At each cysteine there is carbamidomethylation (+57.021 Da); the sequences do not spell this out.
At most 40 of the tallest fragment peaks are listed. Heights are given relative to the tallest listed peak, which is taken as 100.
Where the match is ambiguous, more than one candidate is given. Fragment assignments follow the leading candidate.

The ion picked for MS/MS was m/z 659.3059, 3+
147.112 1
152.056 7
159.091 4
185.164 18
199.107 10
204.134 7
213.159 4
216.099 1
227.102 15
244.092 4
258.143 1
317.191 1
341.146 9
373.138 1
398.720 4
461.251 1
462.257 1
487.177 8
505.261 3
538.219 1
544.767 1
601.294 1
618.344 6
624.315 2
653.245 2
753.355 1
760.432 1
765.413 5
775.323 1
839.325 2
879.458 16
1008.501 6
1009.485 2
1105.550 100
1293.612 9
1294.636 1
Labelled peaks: 1293.612 (y10) | 487.177 (b4) | 244.092 (b2) | 159.091 (imm. W) | 624.315 (y4) | 147.112 (y1) | 753.355 (y5) | 216.099 (a2) | 258.143 (y2-17) | 373.138 (b3) | 461.251 (y3)
Rank 1: NEENPVPENSLEYWQK, probability 90%
PTMs: none
Chemical formula: C87H126N22O31
Mass error: -0.0 ppm
Cleavages seen: 8 of 15
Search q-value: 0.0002
Source protein: Lupus La protein (ssb-1, O01806)
Protein's organism: Caenorhabditis elegans
Precursor neutral mass: 1974.896 Da

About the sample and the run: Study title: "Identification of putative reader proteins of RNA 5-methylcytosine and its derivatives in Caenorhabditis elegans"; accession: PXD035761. Organism(s): Caenorhabditis elegans. RNA pulldown study to find proteins that read 5-methylcytosine (m5C) and its oxidised derivatives (hm5C, hm5Cm, f5C) in C. elegans. Biotinylated RNA baits carrying modified cytosines in single-strand, double-strand and loop contexts were incubated with whole-worm lysates from gravid adults, with beads-only and unmodified-C baits as controls, in biological triplicate. Conditions of this sample: material: whole worm lysate, RNA bait pulldown; time: gravid adult; medium: NGM plates with E. coli HB101. The sample was digested using trypsin. Data acquired on Q Exactive. The peak lists were processed by MaxQuant, which moves fragments of known charge to their 1+ m/z.